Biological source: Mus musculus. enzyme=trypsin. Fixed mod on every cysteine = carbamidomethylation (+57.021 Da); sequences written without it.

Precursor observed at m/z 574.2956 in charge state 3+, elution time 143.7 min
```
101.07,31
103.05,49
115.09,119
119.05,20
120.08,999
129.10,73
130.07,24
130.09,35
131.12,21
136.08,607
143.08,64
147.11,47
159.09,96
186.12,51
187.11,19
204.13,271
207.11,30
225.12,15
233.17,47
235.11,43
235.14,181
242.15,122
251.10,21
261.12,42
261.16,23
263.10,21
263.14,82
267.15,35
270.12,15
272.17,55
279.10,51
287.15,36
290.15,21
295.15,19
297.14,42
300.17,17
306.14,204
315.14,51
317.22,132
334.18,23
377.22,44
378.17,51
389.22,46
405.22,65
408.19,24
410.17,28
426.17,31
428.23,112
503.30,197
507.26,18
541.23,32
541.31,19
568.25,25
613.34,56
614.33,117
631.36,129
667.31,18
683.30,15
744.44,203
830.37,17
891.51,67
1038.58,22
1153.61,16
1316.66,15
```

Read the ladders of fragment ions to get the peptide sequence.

Since the precursor at m/z 574.2956 has charge 3+, its neutral mass is 1719.865 Da.

Reading the y ions from the C-terminus, with water plus a proton (19.018) as the start:
y1 147.11: +128.09 = K
y2 204.13: +57.02 = G
y3 317.22: +113.09 = L/I
y4 503.30: +186.08 = W
y5 631.36: +128.06 = Q
y6 744.44: +113.08 = L/I
y7 891.51: +147.07 = F
y8 1038.58: +147.07 = F
y10 1316.66: +278.08 = a gap, perhaps D + Y, or M + M(+15.99)
The gap from the last y ion to the whole peptide (MH+) is 404.21, which corresponds to an unassigned stretch

Start at 1.007 (a proton) and follow the b series from the N-terminus:
b2 143.08: +142.07 = a mass that would fit A + A
b3 306.14: +163.06 = Y
b 683.30: +377.16 = an unassigned stretch
b 830.37: +147.07 = F

From b 306.14, y 1316.66 and the neutral mass: 99.08 = V

Sequence with mass gaps: {142.07}YV{278.08}FFLQWLGK. Mass does not tell L from I, so L stands for either.

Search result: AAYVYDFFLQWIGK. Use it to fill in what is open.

142.07 = AA (calculated 142.074)
278.08 = YD (calculated 278.090)
Whole peptide: calculated 1719.866 Da, measured 1719.865.

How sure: very high
Interpreted peaks:
y1: 147.11
y2: 204.13
y3: 317.22
y4: 503.30
y5: 631.36
y6: 744.44
y7: 891.51
y8: 1038.58
y10: 1316.66
b2: 143.08
b3: 306.14
b6: 683.30
b7: 830.37
y1-H2O: 129.10
y1-NH3: 130.09
y2-H2O: 186.12
y2-NH3: 187.11
y5-NH3: 614.33
a2: 115.09
int(AY-CO): 207.11
int(FL-CO): 233.17
int(AY): 235.11
int(YV-CO): 235.14
int(LQ): 242.15
int(YD-CO): 251.10
int(FL): 261.16
int(DF): 263.10
int(YV): 263.14
int(FF-CO): 267.15
int(WI-CO): 272.17
int(YD): 279.10
int(QW-CO): 287.15
int(FF): 295.15
int(WI): 300.17
int(QW): 315.14
int(AYV): 334.18
int(VYD): 378.17
int(FLQ): 389.22
int(DFF): 410.17
int(YDF): 426.17
int(LQW): 428.23
int(YVYD): 541.23
int(LQWI): 541.31
Imm-Q: 101.07
Imm-F: 120.08
Imm-Y: 136.08
Imm-W: 159.09